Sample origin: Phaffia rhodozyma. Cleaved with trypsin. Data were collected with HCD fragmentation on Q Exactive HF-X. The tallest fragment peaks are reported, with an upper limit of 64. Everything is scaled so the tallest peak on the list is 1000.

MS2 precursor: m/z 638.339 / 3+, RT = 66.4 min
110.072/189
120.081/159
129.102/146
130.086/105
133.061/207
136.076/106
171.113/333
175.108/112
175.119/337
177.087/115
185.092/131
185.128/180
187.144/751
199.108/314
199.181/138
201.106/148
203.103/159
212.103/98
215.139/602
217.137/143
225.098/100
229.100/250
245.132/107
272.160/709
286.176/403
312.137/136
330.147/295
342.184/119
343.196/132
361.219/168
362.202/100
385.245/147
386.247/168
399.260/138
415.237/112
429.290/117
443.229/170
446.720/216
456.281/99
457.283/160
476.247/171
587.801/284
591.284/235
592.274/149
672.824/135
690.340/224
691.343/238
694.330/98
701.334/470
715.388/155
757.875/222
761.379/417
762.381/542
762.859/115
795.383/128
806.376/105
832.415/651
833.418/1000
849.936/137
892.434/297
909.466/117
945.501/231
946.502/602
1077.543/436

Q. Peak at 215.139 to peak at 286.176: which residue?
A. The spacing of 71.037 matches alanine (A), whose residue mass is 71.037.

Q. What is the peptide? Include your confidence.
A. TLALIGYGSQGHGQGLNAR, 99%

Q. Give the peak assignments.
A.
m/z 175.119: y1
m/z 715.388: y7
m/z 909.466: y9
m/z 672.824: y13++
m/z 701.334: y14++
m/z 757.875: y15++
m/z 849.936: y17++
m/z 215.139: b2
m/z 286.176: b3
m/z 399.260: b4
m/z 892.434: y9-NH3
m/z 446.720: y9-NH3++
m/z 187.144: a2
m/z 110.072: Imm-H
m/z 136.076: Imm-Y

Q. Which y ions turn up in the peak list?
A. y1, y7, y9, y13, y14, y15 and y17.

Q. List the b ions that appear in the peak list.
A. b2, b3 and b4.

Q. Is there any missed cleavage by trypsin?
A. None.